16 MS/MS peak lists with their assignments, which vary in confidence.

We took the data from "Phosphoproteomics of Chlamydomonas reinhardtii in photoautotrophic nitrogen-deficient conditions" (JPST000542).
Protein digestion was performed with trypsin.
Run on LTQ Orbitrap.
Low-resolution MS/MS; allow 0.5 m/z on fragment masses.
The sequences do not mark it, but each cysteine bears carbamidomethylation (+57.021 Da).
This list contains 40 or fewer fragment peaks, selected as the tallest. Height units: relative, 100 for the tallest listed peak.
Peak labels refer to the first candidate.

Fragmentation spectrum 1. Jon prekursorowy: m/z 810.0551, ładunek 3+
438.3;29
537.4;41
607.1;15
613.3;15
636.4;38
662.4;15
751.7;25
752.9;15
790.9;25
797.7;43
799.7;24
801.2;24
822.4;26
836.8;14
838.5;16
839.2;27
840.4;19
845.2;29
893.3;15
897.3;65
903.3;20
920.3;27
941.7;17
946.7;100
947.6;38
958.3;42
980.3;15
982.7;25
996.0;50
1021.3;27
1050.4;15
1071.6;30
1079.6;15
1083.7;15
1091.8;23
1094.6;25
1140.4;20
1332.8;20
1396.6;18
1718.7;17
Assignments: 438.3: b5, 537.4: b6, 607.1: y12-H3PO4++, 636.4: b7, 822.4: b9, 897.3: y18++, 946.7: y19++, 996.0: y20++, 1094.6: b23-H2O++
Candidate: (pyro)-QLGGVVVDAAPAGPLGHTTSVS(ph)QFG, 0.90
Mods: cyclisation to pyroglutamate on the N-terminus and phosphorylation on S22; Calculated mass: 2427.1472 Da; Matched intensity: 36%; Order not shown by the fragments: Q1-V5, D8-A9, A10-G25

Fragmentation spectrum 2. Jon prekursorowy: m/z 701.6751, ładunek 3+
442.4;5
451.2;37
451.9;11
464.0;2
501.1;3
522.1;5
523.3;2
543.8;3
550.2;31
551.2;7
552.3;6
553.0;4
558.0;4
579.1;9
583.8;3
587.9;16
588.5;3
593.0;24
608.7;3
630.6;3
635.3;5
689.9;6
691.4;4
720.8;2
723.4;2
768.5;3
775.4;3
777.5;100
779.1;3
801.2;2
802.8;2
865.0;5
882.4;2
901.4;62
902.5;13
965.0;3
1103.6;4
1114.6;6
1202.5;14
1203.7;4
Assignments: 451.2: y8++, 550.2: b5, 551.2: b5 isotope, 558.0: y11++, 593.0: b13-H2O++, 775.4: b8, 777.5: y16++, 779.1: b16++, 865.0: b18++, 882.4: y18++, 901.4: y8, 902.5: y8 isotope, 1103.6: b12, 1114.6: y11, 1202.5: b13, 1203.7: b13 isotope
Candidate: GTT(ph)PIPGALTGGVPEQTAAER, 0.70; alternatively GT(ph)TPIPGALTGGVPEQTAAER, 0.15

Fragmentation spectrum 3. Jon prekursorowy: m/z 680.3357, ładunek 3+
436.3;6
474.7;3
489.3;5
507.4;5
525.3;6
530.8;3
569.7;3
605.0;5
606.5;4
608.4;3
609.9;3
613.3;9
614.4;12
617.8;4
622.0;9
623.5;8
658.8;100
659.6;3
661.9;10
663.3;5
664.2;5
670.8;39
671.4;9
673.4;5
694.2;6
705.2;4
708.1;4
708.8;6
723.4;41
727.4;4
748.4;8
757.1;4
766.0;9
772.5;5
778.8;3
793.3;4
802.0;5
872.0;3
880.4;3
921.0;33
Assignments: 525.3: y5-H3PO4, 530.8: y10-H3PO4++, 609.9: y12-H3PO4++, 658.8: y12++, 694.2: y6, 723.4: b8, 772.5: y15++, 793.3: y7, 872.0: y18-H3PO4++, 880.4: y8, 921.0: y18++
Candidate: VVPSIAGVSAT(ph)PSVAGT(ph)PLR, 0.65; alternatively VVPSIAGVS(ph)ATPSVAGT(ph)PLR, 0.30

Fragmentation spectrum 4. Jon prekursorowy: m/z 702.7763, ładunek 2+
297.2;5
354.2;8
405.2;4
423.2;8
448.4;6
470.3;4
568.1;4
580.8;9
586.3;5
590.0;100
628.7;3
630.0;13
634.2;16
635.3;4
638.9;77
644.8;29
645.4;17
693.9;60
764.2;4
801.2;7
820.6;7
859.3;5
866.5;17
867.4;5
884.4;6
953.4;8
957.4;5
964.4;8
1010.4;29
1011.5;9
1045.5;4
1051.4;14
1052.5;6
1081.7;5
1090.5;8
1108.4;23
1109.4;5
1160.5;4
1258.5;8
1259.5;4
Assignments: 297.2: b4, 354.2: b5, 423.2: b6-H2O, 448.4: y3, 586.3: b7-H2O, 590.0: y11-H3PO4++, 630.0: y11-H2O++, 634.2: y5, 635.3: y5 isotope, 638.9: y11++, 693.9: precursor-H2O++, 801.2: y6, 859.3: b10-H3PO4, 866.5: y7-H3PO4, 867.4: y7-H3PO4 isotope, 953.4: y8-H3PO4, 957.4: b10, 964.4: y7, 1010.4: y9-H3PO4, 1011.5: y9-H3PO4 isotope, 1045.5: b11-H3PO4, 1051.4: y8, 1052.5: y8 isotope, 1090.5: y9-H2O, 1108.4: y9, 1109.4: y9 isotope, 1160.5: b12-H3PO4, 1258.5: b12
Candidate: AGPAGSYS(ph)GEWDK, 0.95
Mods: phosphorylation on S8; Calculated mass: 1403.5395 Da; Matched intensity: 83%; Order not shown by the fragments: A1-G2, P3-A4, G9-E10, W11-D12

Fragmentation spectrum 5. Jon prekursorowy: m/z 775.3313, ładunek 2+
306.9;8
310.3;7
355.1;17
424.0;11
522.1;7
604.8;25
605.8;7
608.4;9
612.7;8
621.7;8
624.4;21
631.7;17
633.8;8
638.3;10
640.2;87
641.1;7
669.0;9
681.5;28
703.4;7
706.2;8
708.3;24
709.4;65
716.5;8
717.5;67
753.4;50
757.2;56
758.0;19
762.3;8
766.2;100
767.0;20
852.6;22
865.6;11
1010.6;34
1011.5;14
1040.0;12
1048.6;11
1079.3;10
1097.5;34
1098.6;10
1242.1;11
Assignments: 624.4: y5, 753.4: y6, 766.2: precursor-H2O++, 852.6: y7, 1010.6: y9, 1011.5: y9 isotope, 1097.5: y10, 1098.6: y10 isotope
Candidate: ATS(ph)LSGTVEQM(ox)SSR, 0.80; alternatively AT(ph)SLSGTVEQM(ox)SSR, 0.15

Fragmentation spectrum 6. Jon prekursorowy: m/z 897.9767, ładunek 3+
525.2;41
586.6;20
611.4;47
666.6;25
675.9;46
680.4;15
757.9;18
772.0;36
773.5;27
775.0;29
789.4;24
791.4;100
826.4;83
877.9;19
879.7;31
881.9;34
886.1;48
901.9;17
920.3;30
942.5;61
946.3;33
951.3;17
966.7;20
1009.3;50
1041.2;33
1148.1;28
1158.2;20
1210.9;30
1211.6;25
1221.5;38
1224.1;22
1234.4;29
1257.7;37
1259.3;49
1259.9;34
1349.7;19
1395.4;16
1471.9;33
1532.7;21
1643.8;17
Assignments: 525.2: y9++, 611.4: y11++, 675.9: y12++, 773.5: b16-H3PO4++, 791.4: y7, 826.4: y15++, 877.9: b17-H2O++, 920.3: y8, 942.5: b18-H2O++, 951.3: b18++, 1009.3: b19++, 1041.2: b10, 1210.9: b24-H3PO4++, 1221.5: y11, 1224.1: b23++, 1259.3: b24++
Candidate: GVTGGS(ph)DEEEGDEEGDEEDEDEGAR, 0.55; alternatively GVT(ph)GGSDEEEGDEEGDEEDEDEGAR, 0.30

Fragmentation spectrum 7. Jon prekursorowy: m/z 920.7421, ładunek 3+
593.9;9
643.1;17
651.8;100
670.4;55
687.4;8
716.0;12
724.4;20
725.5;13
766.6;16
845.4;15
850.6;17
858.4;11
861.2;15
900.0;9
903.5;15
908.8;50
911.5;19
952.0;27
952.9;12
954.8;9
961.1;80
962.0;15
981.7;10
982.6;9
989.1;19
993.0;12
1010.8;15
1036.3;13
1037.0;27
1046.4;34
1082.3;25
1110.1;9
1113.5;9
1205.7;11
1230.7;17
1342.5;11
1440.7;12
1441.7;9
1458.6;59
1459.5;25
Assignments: 651.8: y13++, 670.4: y7, 687.4: y14++, 716.0: y15++, 766.6: y16++, 845.4: y18++, 952.0: y21-H2O++, 961.1: y21++, 981.7: y10, 1010.8: y22++, 1037.0: b22-H2O++, 1046.4: b22++, 1205.7: y12, 1458.6: b16, 1459.5: b16 isotope
Candidate: SS(ph)DSGNLVSGSSATGAPGS(ph)PTLPAAVNAK, 0.30; alternatively SSDS(ph)GNLVSGSSATGAPGS(ph)PTLPAAVNAK, 0.30; alternatively S(ph)SDSGNLVSGSSATGAPGS(ph)PTLPAAVNAK, 0.20

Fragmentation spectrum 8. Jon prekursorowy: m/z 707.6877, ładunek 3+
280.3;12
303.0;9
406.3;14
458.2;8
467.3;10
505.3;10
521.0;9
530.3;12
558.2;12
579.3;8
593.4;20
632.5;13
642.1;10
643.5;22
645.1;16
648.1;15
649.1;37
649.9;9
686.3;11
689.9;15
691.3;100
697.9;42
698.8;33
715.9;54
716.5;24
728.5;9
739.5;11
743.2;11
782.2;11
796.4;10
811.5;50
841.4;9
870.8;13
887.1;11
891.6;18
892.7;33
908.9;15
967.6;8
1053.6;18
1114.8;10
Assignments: 406.3: y7++, 530.3: y4, 593.4: b6-H3PO4, 632.5: y11++, 643.5: y5, 691.3: b6, 715.9: y12++, 796.4: b14++, 811.5: y7, 870.8: y15++, 1053.6: y9
Candidate: ITS(ph)PLVS(ph)PLNQPAILNQR, 0.85; alternatively IT(ph)SPLVS(ph)PLNQPAILNQR, 0.10
Mods: phosphorylation on S3 and phosphorylation on S7; Calculated mass: 2120.0432 Da; Matched intensity: 43%; Order not shown by the fragments: I1-S3, P4-V6, P8-L9, N10-Q11, P12-A13, L15-R18

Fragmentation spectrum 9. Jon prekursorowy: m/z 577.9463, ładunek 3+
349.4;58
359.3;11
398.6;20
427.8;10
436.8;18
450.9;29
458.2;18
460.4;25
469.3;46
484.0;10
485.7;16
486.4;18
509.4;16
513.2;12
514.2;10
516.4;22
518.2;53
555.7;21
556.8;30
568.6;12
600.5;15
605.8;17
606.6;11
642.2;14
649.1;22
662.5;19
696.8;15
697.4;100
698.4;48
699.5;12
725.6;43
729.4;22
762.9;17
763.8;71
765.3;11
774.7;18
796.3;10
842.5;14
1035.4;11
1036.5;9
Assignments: 349.4: y7++, 469.3: b10-H3PO4++, 486.4: y4, 509.4: b10-H2O++, 518.2: b10++, 555.7: y11++, 600.5: y6, 605.8: y12++, 662.5: y13++, 697.4: y7, 698.4: y7 isotope, 725.6: y15-H3PO4++, 774.7: y15++, 1035.4: b10, 1036.5: b10 isotope
Candidate: SPGS(ph)ITHAGM(ox)PGGVLVR, 0.80; alternatively S(ph)PGSITHAGM(ox)PGGVLVR, 0.15

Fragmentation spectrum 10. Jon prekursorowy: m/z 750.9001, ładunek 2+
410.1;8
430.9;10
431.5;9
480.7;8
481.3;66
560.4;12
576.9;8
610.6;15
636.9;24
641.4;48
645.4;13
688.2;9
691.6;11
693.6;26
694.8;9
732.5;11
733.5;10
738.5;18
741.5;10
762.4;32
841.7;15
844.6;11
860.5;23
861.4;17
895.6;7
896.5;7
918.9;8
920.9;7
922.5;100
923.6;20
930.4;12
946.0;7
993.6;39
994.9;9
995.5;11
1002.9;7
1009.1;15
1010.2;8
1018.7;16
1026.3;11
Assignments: 410.1: b5-H3PO4, 481.3: b6-H3PO4, 641.4: y5, 691.6: b8-H3PO4, 762.4: b9-H3PO4, 860.5: b9, 922.5: y8, 923.6: y8 isotope, 993.6: y9
Candidate: S(ph)IGGLAPLAPIQQR, 0.90
Mods: phosphorylation on S1; Calculated mass: 1499.7861 Da; Matched intensity: 49%; Order not shown by the fragments: S1-L5, P7-A9, P10-R14

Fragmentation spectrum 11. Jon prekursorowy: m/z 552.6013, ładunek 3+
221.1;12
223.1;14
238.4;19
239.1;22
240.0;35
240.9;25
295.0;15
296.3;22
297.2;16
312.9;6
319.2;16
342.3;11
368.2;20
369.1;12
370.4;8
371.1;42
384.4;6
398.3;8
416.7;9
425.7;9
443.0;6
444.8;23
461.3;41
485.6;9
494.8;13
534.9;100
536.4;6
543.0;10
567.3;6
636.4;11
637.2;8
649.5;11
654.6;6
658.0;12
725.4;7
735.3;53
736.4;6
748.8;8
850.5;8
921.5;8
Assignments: 319.2: y7-H3PO4++, 342.3: y2 or b5, 368.2: y7++, 416.7: b11-H2O++, 425.7: b11++, 461.3: b12++, 536.4: b14-H2O++, 567.3: y5, 658.0: y14++ or b17++, 735.3: y7, 736.4: y7 isotope, 850.5: b11, 921.5: b12
Candidate: AAGAAPAPATAAPAGPAS(ph)R, 0.90
Mods: phosphorylation on S18; Calculated mass: 1654.7828 Da; Matched intensity: 30%; Order not shown by the fragments: A1-A11, P13-A14, G15-R19

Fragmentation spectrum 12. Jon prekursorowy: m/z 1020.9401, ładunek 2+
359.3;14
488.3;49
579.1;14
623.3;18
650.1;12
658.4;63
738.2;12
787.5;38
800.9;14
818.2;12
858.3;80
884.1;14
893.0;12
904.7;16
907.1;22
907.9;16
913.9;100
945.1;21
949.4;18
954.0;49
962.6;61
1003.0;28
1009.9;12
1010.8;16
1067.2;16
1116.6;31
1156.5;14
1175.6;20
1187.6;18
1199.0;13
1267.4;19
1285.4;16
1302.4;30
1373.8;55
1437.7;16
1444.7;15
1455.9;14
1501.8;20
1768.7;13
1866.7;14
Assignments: 359.3: y3, 488.3: y4, 579.1: b6-H2O, 650.1: b7-H2O, 658.4: y6, 787.5: y7, 858.3: y8, 907.1: y18++, 1116.6: y10, 1156.5: b13-H3PO4, 1187.6: y11, 1285.4: b14-H3PO4, 1302.4: y12, 1373.8: y13, 1444.7: y14, 1501.8: y15, 1768.7: b19-H3PO4, 1866.7: b19
Candidate: EVS(ph)GSGAADAEEAEGLEALR, 0.80; alternatively EVSGS(ph)GAADAEEAEGLEALR, 0.15

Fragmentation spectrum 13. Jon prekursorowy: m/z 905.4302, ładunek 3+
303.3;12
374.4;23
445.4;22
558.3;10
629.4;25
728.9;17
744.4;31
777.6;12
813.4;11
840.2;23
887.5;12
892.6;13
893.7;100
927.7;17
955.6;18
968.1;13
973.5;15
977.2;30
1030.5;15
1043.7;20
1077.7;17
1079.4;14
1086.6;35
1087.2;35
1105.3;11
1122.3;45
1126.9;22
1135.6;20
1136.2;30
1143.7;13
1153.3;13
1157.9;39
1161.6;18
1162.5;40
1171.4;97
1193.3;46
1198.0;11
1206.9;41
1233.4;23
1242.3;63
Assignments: 303.3: y3, 374.4: y4, 445.4: y5, 558.3: y6, 629.4: y7, 744.4: y8, 777.6: b16++, 955.6: y11-H2O, 973.5: y11, 977.2: y22-H3PO4++ or b21-H2O++, 1043.7: b22++, 1079.4: b23++, 1086.6: b24-H3PO4++, 1122.3: b25-H3PO4++, 1135.6: b24++, 1143.7: y13-H2O, 1157.9: b26-H3PO4++, 1161.6: y13, 1171.4: b25++, 1193.3: b27-H3PO4++, 1206.9: b26++, 1233.4: b27-H2O++, 1242.3: b27++
Candidate: SLDGHPGPLS(ph)PSAVSASTASADALAAAGR, 0.50; alternatively S(ph)LDGHPGPLSPSAVSASTASADALAAAGR, 0.25; alternatively SLDGHPGPLSPS(ph)AVSASTASADALAAAGR, 0.05

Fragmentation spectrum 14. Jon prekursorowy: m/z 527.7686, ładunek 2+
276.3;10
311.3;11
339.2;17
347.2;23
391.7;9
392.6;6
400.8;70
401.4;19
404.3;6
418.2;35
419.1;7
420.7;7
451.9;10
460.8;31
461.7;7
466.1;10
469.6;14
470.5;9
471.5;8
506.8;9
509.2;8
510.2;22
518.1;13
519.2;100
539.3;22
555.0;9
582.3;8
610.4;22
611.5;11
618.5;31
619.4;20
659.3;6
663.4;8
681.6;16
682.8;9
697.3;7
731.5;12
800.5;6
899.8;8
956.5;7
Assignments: 276.3: y2, 339.2: b4-H3PO4, 347.2: y3, 400.8: y8-H3PO4++, 418.2: y4, 519.2: precursor-H2O++, 539.3: b6-H3PO4, 610.4: b7-H3PO4, 611.5: b7-H3PO4 isotope, 618.5: y6, 681.6: b8-H3PO4, 731.5: y7, 800.5: y8-H3PO4
Candidate: VGS(ph)LSLAATR, 0.98
Mods: phosphorylation on S3; Calculated mass: 1053.5220 Da; Matched intensity: 56%; Order not shown by the fragments: V1-S3, S5-L6, T9-R10

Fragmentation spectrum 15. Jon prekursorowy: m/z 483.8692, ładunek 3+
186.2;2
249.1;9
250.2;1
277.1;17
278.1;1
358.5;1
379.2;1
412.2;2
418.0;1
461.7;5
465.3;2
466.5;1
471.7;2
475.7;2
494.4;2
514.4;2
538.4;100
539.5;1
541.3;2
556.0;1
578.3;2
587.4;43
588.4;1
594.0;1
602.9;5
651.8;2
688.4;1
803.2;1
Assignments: 249.1: a2, 277.1: b2, 538.4: y8-H3PO4++, 587.4: y8++, 602.9: y9-H3PO4++
Candidate: FEWDRPNYS(ph)R, 0.98
Mods: phosphorylation on S9; Calculated mass: 1448.5874 Da; Matched intensity: 82%; Order not shown by the fragments: F1-E2, W3-R10

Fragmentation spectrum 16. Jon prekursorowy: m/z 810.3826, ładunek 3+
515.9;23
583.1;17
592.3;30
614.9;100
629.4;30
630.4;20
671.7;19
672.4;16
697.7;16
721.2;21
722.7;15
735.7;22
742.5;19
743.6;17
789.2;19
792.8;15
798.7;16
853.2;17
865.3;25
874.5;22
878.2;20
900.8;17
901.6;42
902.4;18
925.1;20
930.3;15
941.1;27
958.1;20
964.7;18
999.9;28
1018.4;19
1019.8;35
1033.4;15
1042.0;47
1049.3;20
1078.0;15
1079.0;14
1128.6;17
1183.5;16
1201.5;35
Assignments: 592.3: y5-NH3 or b12-H2O++, 614.9: y10++, 629.4: b6, 671.7: y11++, 865.3: y15++, 900.8: y16++, 958.1: y17++, 1018.4: y8, 1042.0: b19++, 1183.5: b12-H2O, 1201.5: b12
Candidate: SVSQLNASDGQNPILT(ph)DYVATR, 0.75; alternatively SVSQLNASDGQNPILTDY(ph)VATR, 0.10